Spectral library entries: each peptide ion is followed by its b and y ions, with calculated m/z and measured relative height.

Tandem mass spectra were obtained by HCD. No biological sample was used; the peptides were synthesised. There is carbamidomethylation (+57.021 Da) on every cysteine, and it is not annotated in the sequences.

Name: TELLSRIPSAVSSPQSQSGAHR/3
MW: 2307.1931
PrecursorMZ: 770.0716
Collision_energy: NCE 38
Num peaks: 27
175.119 52 y1
231.098 78 b2
312.178 10 y2
344.182 26 b3
383.215 4 y3
440.236 18 y4
457.266 6 b4
484.239 46 y9++
527.268 37 y5
655.327 25 y6
656.324 8 y13++
700.399 27 b6
742.359 90 y7
748.366 5 y15++
813.483 20 b7
870.418 34 y8
926.475 11 y18++
967.470 100 y9
983.017 10 y19++
997.568 10 b9
1039.559 20 y20++
1054.502 24 y10
1068.605 42 b10
1141.534 40 y11
1167.673 10 b11
1254.705 7 b12
1341.737 16 b13

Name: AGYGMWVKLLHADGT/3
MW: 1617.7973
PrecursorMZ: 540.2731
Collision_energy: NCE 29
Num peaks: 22
120.066 18 y1
129.066 32 b2
177.087 5 y2
349.151 4 b4
363.151 7 y4
427.740 7 y8++
477.274 3 y9++
500.210 27 y5
570.314 22 y10++
613.294 9 y6
628.834 10 b11++
635.834 14 y11++
664.345 86 y12++
664.353 86 b12++
726.378 14 y7
745.877 65 y13++
774.387 100 y14++
854.473 27 y8
953.541 18 y9
1139.621 14 y10
1327.683 4 y12
1327.698 4 b12

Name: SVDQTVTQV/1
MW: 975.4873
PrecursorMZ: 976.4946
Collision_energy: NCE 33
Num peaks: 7
187.108 77 b2
246.145 24 y2
302.135 57 b3
347.193 33 y3
430.193 41 b4
531.241 100 b5
630.309 23 b6

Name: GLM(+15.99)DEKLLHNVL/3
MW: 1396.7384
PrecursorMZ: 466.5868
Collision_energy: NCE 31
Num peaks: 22
132.102 95 y1
171.113 84 b2
231.170 24 y2
318.148 18 b3
345.213 9 y3
418.771 6 y7++
433.175 13 b4
482.272 46 y4
483.293 20 y8++
527.273 57 b9++
540.806 11 y9++
562.218 10 b5
584.295 100 b10++
595.356 16 y5
614.324 76 y10++
633.829 7 b11++
708.440 18 y6
803.397 11 b7
836.535 11 y7
916.481 34 b8
965.578 8 y8
1080.605 7 y9

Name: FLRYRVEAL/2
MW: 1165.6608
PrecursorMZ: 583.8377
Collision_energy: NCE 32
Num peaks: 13
132.102 34 y1
203.139 34 y2
261.160 16 b2
368.716 36 b5++
417.261 17 b3
418.250 7 b6++
431.250 3 y4
453.761 18 y7++
482.772 100 b7++
518.290 23 b8++
587.351 11 y5
750.414 51 y6
906.516 4 y7

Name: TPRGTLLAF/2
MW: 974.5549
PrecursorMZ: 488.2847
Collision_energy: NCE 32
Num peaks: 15
166.086 100 y1
237.123 40 y2
257.143 1 b5++
313.685 2 b6++
350.207 1 y3
355.209 2 b3
370.227 4 b7++
405.745 1 b8++
412.230 1 b4
513.278 6 b5
621.361 1 y6
626.362 61 b6
739.446 92 b7
777.462 1 y7
810.483 55 b8

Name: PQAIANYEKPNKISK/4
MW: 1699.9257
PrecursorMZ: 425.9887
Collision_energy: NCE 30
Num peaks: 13
147.113 45 y1
226.119 62 b2
234.145 48 y2
297.156 100 b3
343.713 8 y6++
347.229 15 y3
407.761 8 y7++
410.240 56 b4
481.277 12 b5
553.814 12 y9++
646.354 10 y11++
686.420 54 y6
814.515 10 y7

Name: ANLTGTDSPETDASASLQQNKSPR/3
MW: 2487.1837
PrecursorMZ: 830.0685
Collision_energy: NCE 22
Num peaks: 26
175.119 1 y1
186.087 1 b2
272.172 1 y2
299.171 1 b3
359.204 2 y3
400.219 25 b4
457.241 1 b5
529.291 1 y9++
558.288 3 b6
564.810 1 y10++
608.326 1 y11++
643.844 1 y12++
673.315 2 b7
701.358 1 y13++
751.882 1 y14++
760.347 1 b8
857.459 1 y7
864.929 13 y16++
908.445 10 y17++
965.959 19 y18++
986.443 1 b10
1016.483 1 y19++
1044.993 100 y20++
1057.575 1 y9
1095.517 1 y21++
1286.681 1 y12

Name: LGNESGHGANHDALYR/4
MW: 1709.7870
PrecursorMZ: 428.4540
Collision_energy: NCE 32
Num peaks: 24
171.113 21 b2
175.119 32 y1
338.182 20 y2
385.188 15 y10+++
387.698 29 y6++
404.195 8 y11+++
433.206 23 y12+++
444.720 5 y7++
451.266 25 y3
458.545 4 b14+++
476.220 12 y13+++
508.749 58 y9++
514.234 16 y14+++
522.303 83 y4
533.242 45 y15+++
577.279 43 y10++
605.789 49 y11++
637.330 76 y5
649.305 100 y12++
713.827 32 y13++
774.389 10 y6
888.432 9 y7
959.469 8 y8
1016.491 24 y9

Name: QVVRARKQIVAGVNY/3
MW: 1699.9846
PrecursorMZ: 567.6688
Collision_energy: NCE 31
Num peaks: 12
182.081 52 y1
228.134 2 b2
296.124 21 y2
483.304 1 b4
483.801 1 b8++
540.343 3 b9++
589.878 9 b10++
625.396 12 b11++
653.907 64 b12++
703.441 97 b13++
710.442 1 b6
760.463 100 b14++